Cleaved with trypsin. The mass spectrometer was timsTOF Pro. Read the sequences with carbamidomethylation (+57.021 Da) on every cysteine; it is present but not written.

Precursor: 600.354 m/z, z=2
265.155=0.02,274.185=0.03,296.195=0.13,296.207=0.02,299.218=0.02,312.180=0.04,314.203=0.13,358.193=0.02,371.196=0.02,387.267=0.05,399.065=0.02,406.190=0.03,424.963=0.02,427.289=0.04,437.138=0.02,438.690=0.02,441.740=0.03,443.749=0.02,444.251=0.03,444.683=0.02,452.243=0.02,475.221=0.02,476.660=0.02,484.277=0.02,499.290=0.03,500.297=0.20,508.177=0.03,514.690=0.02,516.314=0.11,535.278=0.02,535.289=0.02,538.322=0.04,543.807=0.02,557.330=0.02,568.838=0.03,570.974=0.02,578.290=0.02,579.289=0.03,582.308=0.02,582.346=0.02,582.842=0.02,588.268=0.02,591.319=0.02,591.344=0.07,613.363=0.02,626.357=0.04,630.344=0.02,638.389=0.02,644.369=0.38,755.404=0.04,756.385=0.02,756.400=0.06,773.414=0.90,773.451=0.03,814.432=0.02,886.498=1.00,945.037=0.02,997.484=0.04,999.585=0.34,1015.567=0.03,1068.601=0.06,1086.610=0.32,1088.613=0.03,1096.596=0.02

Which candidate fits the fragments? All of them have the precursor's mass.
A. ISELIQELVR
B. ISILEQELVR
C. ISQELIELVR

Option B.

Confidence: near certain, 99%
Fragment assignments:
| m/z | ion |
|---|---|
| 274.185 | y2 |
| 387.267 | y3 |
| 516.314 | y4 |
| 644.369 | y5 |
| 773.414 | y6 |
| 886.498 | y7 |
| 443.749 | y7^2+ |
| 999.585 | y8 |
| 500.297 | y8^2+ |
| 1086.610 | y9 |
| 543.807 | y9^2+ |
| 314.203 | b3 |
| 427.289 | b4 |
| 499.290 | y4-NH3 |
| 626.357 | y5-H2O |
| 755.404 | y6-H2O |
| 756.385 | y6-NH3 |
| 1068.601 | y9-H2O |
| 535.289 | y9-NH3^2+ |
| 296.195 | b3-H2O |
| 538.322 | b5-H2O |
| 591.344 | precursor-H2O^2+ |
| 484.277 | internal ILEQ |